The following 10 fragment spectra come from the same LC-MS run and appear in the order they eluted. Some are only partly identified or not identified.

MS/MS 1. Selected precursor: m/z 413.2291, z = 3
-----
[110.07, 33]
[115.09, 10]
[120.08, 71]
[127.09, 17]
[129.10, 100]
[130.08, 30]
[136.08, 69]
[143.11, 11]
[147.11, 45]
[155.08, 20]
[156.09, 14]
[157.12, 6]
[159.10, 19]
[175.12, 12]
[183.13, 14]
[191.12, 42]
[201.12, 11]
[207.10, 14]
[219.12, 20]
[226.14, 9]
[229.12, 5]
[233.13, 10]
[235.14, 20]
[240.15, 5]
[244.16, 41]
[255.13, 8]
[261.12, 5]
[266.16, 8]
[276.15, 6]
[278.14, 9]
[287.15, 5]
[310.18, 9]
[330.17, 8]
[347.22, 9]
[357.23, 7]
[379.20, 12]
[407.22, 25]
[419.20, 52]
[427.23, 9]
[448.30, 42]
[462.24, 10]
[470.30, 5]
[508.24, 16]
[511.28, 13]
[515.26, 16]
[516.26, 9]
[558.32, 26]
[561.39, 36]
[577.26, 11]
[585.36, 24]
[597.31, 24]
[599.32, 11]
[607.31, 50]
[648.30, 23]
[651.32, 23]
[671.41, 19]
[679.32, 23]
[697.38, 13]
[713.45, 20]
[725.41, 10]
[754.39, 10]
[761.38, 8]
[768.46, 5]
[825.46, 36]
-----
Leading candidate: HKPILADWEK as its M+1 isotope (confidence 90%)
Formula: C58H89N15O15
Intensity explained: 21%
Bonds covered: 7 of 9
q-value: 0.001
Order taken from the database: H1-K2, P3-I4
Matched peaks:
| m/z | ion |
|---|---|
| 147.11 | y1 |
| 276.15 | y2 |
| 462.24 | y3 |
| 577.26 | y4 |
| 648.30 | y5 |
| 761.38 | y6 |
| 266.16 | b2 |
| 129.10 | y1-H2O |
| 407.22 | p-NH3 3+ |
| 110.07 | immonium H |

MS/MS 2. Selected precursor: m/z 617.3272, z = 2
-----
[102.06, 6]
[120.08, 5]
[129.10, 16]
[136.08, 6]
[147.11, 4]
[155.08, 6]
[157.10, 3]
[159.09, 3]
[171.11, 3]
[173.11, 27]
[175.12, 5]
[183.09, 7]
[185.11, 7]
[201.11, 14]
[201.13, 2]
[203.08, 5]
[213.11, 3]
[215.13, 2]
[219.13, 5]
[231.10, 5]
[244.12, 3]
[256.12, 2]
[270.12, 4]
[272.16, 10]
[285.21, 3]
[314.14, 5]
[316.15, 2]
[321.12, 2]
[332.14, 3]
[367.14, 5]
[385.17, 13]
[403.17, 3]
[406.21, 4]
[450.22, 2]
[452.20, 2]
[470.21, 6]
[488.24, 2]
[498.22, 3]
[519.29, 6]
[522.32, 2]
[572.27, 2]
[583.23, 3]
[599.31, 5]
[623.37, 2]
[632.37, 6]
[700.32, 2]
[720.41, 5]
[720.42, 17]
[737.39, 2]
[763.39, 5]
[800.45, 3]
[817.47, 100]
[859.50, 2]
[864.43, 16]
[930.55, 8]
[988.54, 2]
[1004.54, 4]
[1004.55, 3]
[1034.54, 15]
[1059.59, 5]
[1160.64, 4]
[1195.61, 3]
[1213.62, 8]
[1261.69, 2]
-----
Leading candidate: QDENLLLSSGR as its M+2 isotope (confidence 70%)
Matched peaks:
| m/z | ion |
|---|---|
| 175.12 | y1 |
| 406.21 | y4 |
| 519.29 | y5 |
| 632.37 | y6 |
| 859.50 | y8 |
| 988.54 | y9 |
| 583.23 | b5-NH3 |
| 102.06 | immonium E |

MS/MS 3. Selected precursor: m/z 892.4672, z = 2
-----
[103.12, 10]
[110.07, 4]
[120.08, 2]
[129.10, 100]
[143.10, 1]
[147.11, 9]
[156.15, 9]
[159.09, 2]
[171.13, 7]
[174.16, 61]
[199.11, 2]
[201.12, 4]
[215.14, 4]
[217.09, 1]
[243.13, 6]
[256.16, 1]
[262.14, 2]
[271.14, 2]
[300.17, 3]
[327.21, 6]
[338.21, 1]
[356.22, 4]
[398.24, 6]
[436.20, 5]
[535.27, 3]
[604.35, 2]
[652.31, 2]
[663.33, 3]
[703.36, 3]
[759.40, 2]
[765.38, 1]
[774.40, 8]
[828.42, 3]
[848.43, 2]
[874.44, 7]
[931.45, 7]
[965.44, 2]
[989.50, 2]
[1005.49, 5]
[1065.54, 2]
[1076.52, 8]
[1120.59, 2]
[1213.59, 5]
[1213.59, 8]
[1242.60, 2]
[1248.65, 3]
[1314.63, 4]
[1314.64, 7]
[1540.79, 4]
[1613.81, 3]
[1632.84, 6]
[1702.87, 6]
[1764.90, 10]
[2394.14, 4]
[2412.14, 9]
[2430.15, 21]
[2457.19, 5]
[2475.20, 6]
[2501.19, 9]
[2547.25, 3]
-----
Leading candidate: ELLLTHANDIQVSSDK as its M+1 isotope (confidence 99%)
Formula: C76H127N21O28
Intensity explained: 41%
Bonds covered: 11 of 15
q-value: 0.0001
Order taken from the database: E1-L2, N8-I10
Matched peaks:
| m/z | ion |
|---|---|
| 147.11 | y1 |
| 262.14 | y2 |
| 436.20 | y4 |
| 535.27 | y5 |
| 663.33 | y6 |
| 1005.49 | y9 |
| 1076.52 | y10 |
| 1213.59 | y11 |
| 1314.63 | y12 |
| 1540.79 | y14 |
| 243.13 | b2 |
| 356.22 | b3 |
| 1120.59 | b10 |
| 1248.65 | b11 |
| 129.10 | y1-H2O |
| 338.21 | b3-H2O |
| 989.50 | b9-H2O |
| 215.14 | a2 |
| 110.07 | immonium H |

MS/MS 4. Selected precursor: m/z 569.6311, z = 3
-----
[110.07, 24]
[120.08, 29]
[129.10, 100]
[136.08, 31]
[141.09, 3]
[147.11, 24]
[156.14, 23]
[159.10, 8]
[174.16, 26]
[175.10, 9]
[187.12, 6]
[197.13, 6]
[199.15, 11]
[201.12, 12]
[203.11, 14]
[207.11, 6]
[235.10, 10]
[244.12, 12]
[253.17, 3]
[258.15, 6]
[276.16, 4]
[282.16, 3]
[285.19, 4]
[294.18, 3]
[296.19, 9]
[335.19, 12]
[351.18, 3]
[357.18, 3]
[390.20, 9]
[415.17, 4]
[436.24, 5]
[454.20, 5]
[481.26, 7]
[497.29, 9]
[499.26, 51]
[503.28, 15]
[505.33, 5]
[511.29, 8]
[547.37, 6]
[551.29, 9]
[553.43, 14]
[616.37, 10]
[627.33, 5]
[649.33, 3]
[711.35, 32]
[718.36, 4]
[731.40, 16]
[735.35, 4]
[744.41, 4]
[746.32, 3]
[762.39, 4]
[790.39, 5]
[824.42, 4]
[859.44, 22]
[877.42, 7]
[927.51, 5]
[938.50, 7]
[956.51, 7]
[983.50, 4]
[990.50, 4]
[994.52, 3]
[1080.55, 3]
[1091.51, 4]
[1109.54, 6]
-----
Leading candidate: IVNHYYSVDLLNEK (confidence 98%)
Formula: C78H119N19O24
Precursor mass error: +2.3 ppm
Intensity explained: 34%
Bonds covered: 8 of 13
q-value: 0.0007
Order taken from the database: I1-Y5, E13-K14
Matched peaks:
| m/z | ion |
|---|---|
| 276.16 | y2 |
| 390.20 | y3 |
| 503.28 | y4 |
| 616.37 | y5 |
| 731.40 | y6 |
| 1080.55 | y9 |
| 627.33 | b5 |
| 790.39 | b6 |
| 877.42 | b7 |
| 1091.51 | b9 |
| 129.10 | y1-H2O |
| 258.15 | y2-H2O |
| 762.39 | a6 |
| 110.07 | immonium H |
| 136.08 | immonium Y |

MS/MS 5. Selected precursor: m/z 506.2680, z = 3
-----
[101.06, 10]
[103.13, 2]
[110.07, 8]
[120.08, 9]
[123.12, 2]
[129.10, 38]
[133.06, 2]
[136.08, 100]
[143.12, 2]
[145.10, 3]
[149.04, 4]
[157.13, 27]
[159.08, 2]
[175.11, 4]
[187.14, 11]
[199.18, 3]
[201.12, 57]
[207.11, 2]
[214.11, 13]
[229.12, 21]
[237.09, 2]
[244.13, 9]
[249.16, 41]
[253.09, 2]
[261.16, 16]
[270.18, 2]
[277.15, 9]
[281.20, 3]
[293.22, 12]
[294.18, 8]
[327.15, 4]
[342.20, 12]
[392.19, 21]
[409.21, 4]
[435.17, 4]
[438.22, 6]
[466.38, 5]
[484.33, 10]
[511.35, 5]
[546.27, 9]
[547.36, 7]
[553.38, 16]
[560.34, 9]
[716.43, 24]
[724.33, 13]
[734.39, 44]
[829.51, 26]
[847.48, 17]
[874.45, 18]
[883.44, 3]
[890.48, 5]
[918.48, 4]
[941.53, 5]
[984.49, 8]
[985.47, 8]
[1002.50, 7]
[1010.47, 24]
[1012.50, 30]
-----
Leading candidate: DLATLQSQIHDFK as its M+1 isotope (confidence 90%)
Formula: C67H106N18O22
Intensity explained: 20%
Bonds covered: 5 of 12
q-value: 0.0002
Order taken from the database: D1-L2, A3-L5, S7-I9, D11-K13
Matched peaks:
| m/z | ion |
|---|---|
| 409.21 | y3 |
| 546.27 | y4 |
| 874.45 | y7 |
| 1002.50 | y8 |
| 229.12 | b2 |
| 277.15 | y2-NH3 |
| 984.49 | y8-H2O |
| 985.47 | y8-NH3 |
| 201.12 | a2 |
| 120.08 | immonium F |

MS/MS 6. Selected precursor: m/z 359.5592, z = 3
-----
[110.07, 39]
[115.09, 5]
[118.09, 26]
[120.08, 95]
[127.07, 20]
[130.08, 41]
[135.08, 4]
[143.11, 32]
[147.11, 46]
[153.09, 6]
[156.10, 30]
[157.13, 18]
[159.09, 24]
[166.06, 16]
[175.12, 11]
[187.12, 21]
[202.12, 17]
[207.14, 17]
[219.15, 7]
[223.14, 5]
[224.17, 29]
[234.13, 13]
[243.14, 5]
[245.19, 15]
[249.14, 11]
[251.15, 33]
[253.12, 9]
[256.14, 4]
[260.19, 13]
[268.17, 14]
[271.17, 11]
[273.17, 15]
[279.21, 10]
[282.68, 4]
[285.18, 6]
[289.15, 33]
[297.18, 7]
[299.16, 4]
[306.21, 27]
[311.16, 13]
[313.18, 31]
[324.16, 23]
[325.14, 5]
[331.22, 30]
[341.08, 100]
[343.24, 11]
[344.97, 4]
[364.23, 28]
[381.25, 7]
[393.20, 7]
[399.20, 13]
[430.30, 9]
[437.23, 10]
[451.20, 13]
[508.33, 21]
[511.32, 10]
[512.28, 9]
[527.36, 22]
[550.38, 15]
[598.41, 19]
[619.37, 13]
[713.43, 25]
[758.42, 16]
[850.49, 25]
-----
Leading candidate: LIHWPVALK (confidence 99%)
Formula: C54H85N13O10
Precursor mass error: +1.4 ppm
Intensity explained: 23%
Bonds covered: 6 of 8
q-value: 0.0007
Order taken from the database: V6-A7
Matched peaks:
| m/z | ion |
|---|---|
| 147.11 | y1 |
| 260.19 | y2 |
| 430.30 | y4 |
| 527.36 | y5 |
| 713.43 | y6 |
| 850.49 | y7 |
| 364.23 | b3 |
| 207.14 | y4-NH3 2+ |
| 268.17 | internal PVA |
| 381.25 | internal PVAL |
| 437.23 | internal IHW |
| 110.07 | immonium H |
| 159.09 | immonium W |

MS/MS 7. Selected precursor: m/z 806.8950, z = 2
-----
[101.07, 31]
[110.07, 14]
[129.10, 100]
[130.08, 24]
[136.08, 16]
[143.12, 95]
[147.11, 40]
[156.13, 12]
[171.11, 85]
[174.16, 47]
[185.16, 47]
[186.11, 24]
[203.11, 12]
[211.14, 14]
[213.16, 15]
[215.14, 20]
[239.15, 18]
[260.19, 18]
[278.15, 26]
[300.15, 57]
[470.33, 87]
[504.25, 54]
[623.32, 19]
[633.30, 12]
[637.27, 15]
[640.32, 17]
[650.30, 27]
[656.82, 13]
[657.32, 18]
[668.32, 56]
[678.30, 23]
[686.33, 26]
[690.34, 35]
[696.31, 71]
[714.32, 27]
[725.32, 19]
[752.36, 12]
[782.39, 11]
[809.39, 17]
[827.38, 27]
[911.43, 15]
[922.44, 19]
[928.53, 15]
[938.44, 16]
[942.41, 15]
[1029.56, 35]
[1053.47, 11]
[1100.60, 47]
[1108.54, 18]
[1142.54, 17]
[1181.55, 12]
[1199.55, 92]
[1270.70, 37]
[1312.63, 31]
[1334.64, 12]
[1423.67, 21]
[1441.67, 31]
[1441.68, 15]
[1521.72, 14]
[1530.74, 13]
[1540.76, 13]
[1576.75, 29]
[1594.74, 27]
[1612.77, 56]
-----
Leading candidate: AVEIGSLDHWPEMK as its M+1 isotope (confidence 99%)
Formula: C72H110N18O22S
Intensity explained: 43%
Bonds covered: 11 of 13
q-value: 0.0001
Order taken from the database: S6-L7, P11-E12
Matched peaks:
| m/z | ion |
|---|---|
| 147.11 | y1 |
| 278.15 | y2 |
| 504.25 | y4 |
| 690.34 | y5 |
| 827.38 | y6 |
| 942.41 | y7 |
| 1142.54 | y9 |
| 1199.55 | y10 |
| 1312.63 | y11 |
| 656.82 | y11 2+ |
| 1441.67 | y12 |
| 1540.76 | y13 |
| 171.11 | b2 |
| 300.15 | b3 |
| 1108.54 | b10 |
| 1334.64 | b12 |
| 129.10 | y1-H2O |
| 1181.55 | y10-H2O |
| 1423.67 | y12-H2O |
| 143.12 | a2 |
| 110.07 | immonium H |
| 657.32 | y11 2+ iso1 |

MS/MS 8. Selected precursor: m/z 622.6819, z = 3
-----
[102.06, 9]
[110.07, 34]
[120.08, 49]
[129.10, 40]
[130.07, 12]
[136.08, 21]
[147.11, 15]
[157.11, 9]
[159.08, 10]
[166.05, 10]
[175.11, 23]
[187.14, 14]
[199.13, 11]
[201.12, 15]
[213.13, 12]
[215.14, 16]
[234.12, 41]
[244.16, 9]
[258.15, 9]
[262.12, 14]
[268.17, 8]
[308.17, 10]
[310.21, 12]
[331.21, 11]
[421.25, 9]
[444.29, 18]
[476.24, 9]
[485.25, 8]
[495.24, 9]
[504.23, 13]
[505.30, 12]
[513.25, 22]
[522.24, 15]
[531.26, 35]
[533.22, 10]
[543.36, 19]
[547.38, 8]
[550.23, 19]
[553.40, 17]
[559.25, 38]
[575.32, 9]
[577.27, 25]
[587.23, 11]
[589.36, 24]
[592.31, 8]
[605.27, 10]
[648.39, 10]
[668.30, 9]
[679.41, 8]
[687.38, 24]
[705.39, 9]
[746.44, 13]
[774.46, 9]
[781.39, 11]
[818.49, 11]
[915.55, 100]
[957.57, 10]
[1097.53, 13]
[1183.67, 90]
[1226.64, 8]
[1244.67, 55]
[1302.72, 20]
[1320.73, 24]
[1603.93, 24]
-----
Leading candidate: NFLAVHPETQ(+0.98)AIVIGVR as its M+1 isotope (confidence 35%)
Matched peaks:
| m/z | ion |
|---|---|
| 331.21 | y3 |
| 444.29 | y4 |
| 543.36 | y5 |
| 957.57 | y9 |
| 1183.67 | y11 |
| 1320.73 | y12 |
| 1603.93 | y15 |
| 262.12 | b2 |
| 1302.72 | y12-H2O |
| 234.12 | a2 |
| 308.17 | internal AVH |
| 421.25 | internal LAVH |
| 102.06 | immonium E |
| 110.07 | immonium H |
| 120.08 | immonium F |

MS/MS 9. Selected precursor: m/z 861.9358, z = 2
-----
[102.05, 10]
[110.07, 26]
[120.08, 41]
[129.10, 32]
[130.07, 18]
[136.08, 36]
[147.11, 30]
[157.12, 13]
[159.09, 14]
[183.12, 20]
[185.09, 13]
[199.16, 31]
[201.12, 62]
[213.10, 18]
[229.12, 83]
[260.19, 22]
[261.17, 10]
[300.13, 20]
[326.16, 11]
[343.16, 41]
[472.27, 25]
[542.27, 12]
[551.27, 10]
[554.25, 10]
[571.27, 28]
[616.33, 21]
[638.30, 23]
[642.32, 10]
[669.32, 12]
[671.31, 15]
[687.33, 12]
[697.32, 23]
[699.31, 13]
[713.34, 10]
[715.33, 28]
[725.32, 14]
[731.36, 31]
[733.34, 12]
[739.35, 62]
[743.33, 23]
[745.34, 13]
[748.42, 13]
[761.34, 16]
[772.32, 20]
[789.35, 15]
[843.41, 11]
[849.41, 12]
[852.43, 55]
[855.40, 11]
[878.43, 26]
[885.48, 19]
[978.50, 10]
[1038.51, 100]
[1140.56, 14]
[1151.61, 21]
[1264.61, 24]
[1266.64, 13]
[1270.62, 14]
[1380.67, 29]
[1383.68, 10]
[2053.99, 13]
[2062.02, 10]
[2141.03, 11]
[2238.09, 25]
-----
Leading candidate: DLLNDIWITSTESSK as its M+1 isotope (confidence 99%)
Formula: C75H120N18O28
Intensity explained: 38%
Bonds covered: 9 of 14
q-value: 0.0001
Order taken from the database: D1-L2, T11-K15
Matched peaks:
| m/z | ion |
|---|---|
| 551.27 | y5 |
| 638.30 | y6 |
| 739.35 | y7 |
| 852.43 | y8 |
| 1038.51 | y9 |
| 1151.61 | y10 |
| 1266.64 | y11 |
| 1380.67 | y12 |
| 229.12 | b2 |
| 571.27 | b5 |
| 554.25 | b5-NH3 |
| 1383.68 | b12-H2O |
| 201.12 | a2 |
| 343.16 | internal LND |
| 102.05 | immonium E |

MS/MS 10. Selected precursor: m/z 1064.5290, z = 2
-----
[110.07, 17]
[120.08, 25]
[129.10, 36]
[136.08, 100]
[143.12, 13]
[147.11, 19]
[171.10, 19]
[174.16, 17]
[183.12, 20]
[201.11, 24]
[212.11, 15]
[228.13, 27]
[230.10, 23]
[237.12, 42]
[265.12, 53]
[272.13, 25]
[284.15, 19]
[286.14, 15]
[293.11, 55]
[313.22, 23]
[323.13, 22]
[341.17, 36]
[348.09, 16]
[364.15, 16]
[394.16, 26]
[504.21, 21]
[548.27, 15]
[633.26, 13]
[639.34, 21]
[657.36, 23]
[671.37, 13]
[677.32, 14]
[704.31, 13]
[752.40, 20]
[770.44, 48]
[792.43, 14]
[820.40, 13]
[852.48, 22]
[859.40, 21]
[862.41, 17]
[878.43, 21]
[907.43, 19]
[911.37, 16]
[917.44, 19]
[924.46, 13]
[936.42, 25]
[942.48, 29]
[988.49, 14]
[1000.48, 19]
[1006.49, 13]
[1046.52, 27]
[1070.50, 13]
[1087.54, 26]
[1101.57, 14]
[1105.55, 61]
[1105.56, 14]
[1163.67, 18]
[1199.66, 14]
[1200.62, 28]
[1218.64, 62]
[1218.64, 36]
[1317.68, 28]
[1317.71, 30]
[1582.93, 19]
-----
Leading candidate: VAGITTNIGDYLVEGATYEAA (confidence 80%)
Matched peaks:
| m/z | ion |
|---|---|
| 228.13 | b3 |
| 657.36 | b7 |
| 770.44 | b8 |
| 942.48 | b10 |
| 1105.55 | b11 |
| 1218.64 | b12 |
| 1317.71 | b13 |
| 1087.54 | b11-H2O |
| 1200.62 | b12-H2O |
| 143.12 | a2 |
| 286.14 | internal IGD |
| 364.15 | internal YEA |
| 394.16 | internal TYE |
| 136.08 | immonium Y |

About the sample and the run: The digestion used trypsin.